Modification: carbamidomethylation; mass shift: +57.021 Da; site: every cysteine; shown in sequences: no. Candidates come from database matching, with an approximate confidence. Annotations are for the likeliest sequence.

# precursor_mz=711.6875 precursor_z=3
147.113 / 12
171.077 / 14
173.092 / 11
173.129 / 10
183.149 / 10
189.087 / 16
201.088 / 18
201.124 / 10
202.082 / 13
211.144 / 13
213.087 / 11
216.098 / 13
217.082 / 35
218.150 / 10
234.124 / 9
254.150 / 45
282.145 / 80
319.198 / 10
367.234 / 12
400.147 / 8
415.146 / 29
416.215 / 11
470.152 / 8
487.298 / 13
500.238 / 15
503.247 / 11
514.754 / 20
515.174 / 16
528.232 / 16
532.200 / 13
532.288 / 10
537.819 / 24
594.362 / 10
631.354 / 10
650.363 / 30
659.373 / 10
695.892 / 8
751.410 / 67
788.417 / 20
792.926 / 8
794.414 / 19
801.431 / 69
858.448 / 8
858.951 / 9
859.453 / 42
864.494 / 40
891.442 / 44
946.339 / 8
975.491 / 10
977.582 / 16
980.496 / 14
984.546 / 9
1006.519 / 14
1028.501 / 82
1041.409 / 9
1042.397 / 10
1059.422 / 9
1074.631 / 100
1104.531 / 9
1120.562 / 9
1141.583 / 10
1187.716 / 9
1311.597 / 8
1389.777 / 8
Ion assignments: 147.113 -> y1 +K, 487.298 -> y4 +SRP, 650.363 -> y5 +Y, 751.410 -> y6 +T, 864.494 -> y7 +L, 977.582 -> y8 +L, 1074.631 -> y9 +P, 537.819 -> y9^2+, 1187.716 -> y10 +L, 594.362 -> y10^2+, 1389.777 -> y12 +SD, 801.431 -> y14^2+ +PD, 858.448 -> y15^2+ +N, 217.082 -> b2 +TD, 532.200 -> b5 +SNN, 946.339 -> b9, 1059.422 -> b10 +L, 400.147 -> b4-18, 515.174 -> b5-17, 1041.409 -> b10-18, 1042.397 -> b10-17, 189.087 -> a2, 183.149 -> LP-28 internal, 202.082 -> SN internal, 211.144 -> LP internal, 213.087 -> PD internal, 415.146 -> PDSD internal, 528.232 -> PDSDL internal, 858.951 -> y15^2+ isotope
Proposed peptide: TDSNNPDSDLPLLTYSRPK 99%
Elemental formula: C91H145N25O34
Monoisotopic mass: 2132.0386 Da
Precursor error: +1.0 ppm
Share of listed intensity explained: 49%
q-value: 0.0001
From protein: Slr1624 protein (slr1624, P74339)
Protein positions: 183-201
Observed mass: 2132.041 Da
Probable co-eluting peptide: AETNFAEEVAAAAK (2+, m/z 711.35): 201.088 -> b2, 218.150 -> y2, 659.373 -> y7, 788.417 -> y8, 859.453 -> y9, 1006.519 -> y10, 1120.562 -> y11

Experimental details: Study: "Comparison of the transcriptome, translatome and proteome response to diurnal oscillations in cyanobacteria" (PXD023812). Sampled organism(s): Synechocystis sp. PCC 6803 substr. GT-I. The sample: strain: PCC 6803 substrain GT-I; material: cells; medium: BG-11; setting: turbidostat photobioreactor, artificial day-night light regime, 7% CO2. Protease for the digest: trypsin. Fragment spectra were generated by HCD and measured on Q Exactive HF.